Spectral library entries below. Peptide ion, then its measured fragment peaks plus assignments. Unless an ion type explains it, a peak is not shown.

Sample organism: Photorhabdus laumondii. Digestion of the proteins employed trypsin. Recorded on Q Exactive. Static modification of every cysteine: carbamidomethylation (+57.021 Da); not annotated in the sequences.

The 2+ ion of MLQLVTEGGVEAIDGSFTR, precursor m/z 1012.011
175.120 7 y1
213.160 5 internal LV
214.155 7 internal LQ-CO
217.137 18 a2
242.150 23 internal LQ
245.132 13 b2
276.167 4 y2
341.219 9 internal QLV
345.198 3 a3
355.234 8 internal LQL
373.191 82 b3
423.235 4 y3
454.304 5 internal LQLV
458.281 8 a4
486.275 42 b4
557.351 6 a5
567.289 50 y5
585.346 14 b5
682.316 19 y6
686.392 4 b6
795.401 10 y7
797.422 5 b7-H2O
866.438 20 y8
880.940 4 y17-H2O++
929.478 3 b9
995.480 26 y9
1094.548 9 y10
1151.571 22 y11
1208.592 63 y12
1319.616 3 y13-H2O
1337.637 29 y13
1420.669 4 y14-H2O
1438.683 100 y14
1537.752 33 y15
1650.839 15 y16
Estimated confidence: almost certain